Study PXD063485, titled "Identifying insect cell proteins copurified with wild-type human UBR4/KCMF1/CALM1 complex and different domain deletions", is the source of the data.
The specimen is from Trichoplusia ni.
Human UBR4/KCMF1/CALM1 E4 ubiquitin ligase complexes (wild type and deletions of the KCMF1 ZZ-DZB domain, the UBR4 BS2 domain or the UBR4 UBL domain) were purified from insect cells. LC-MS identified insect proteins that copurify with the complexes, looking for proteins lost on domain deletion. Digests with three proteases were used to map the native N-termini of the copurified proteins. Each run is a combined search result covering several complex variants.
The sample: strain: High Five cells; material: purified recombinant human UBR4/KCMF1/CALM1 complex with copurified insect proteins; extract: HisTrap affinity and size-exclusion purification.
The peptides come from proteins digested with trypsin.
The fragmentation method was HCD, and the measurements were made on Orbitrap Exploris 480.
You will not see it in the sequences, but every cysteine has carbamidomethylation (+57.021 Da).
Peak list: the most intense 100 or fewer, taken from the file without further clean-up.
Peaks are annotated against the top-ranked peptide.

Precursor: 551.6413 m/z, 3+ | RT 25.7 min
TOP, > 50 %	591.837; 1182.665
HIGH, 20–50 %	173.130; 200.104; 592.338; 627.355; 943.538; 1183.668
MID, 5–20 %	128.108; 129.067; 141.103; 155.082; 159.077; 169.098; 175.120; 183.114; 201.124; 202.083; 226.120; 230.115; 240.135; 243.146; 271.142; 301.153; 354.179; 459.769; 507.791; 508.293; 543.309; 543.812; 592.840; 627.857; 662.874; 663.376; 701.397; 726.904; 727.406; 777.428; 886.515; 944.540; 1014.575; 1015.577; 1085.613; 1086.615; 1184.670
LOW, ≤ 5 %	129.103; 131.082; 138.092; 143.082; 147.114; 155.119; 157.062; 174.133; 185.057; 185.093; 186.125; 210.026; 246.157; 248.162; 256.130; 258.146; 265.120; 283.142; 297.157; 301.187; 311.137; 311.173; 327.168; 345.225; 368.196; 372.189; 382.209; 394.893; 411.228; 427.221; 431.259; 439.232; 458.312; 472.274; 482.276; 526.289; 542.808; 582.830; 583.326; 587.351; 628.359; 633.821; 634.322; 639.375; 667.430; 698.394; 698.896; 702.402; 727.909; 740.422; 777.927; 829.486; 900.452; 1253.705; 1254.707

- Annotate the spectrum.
  y12++ 591.84 | y12 1182.67 | y12++ 13C 592.34 | a2 173.13 | y12 13C 1183.67 | int GAA 200.10 | y9 943.54 | y13++ 627.36 | y10 1014.58 | b3-H2O 240.14 | b2 201.12 | y10++ 507.79 | y16++ 726.90 | y11 1085.61 | y14++ 662.87 | y13++ 13C 627.86 | y11++ 543.31 | y9 13C 944.54 | int AP 169.10 | y16++ 13C 727.41 | y12++ 13C2 592.84 | int TGA 230.12 | y6 701.40 | int TGAA 301.15 | int TG 159.08 | y10 13C 1015.58 | y11 13C 1086.62 | int AP-CO 141.10 | int GAAA 271.14 | y8 886.52 | y14++ 13C 663.38 | int KN 243.15 | y11++ 13C 543.81 | y12 13C2 1184.67 | y10++ 13C 508.29 | b2-H2O 183.11 | y17++ 777.43 | y1 175.12 | int GA 129.07 | int PAAGG 354.18 | int KNE 372.19 | y7 829.49 | y15++ 698.39 | y13 1253.71 | int PAAG 297.16 | y4 458.31 | int AA 143.08 | y17++ 13C 777.93 | y2 246.16 | a2 13C 174.13 | b3 258.15 | y12-NH3++ 583.33 | int PAAGGK 482.28 | y13++ 13C2 628.36 | y3 345.23 | b4-H2O 311.17 | y15++ 13C 698.90 | y5 587.35 | int TG-CO 131.08 | y12-H2O++ 582.83 | y9++ 472.27 | y16++ 13C2 727.91 | y6 13C 702.40 | b5-H2O 382.21 | y13 13C 1254.71 | int GK 186.13

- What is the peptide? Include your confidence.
  1. VTGAAAPAAGGKNELVAR - 0.99

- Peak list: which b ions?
  b2 and b3.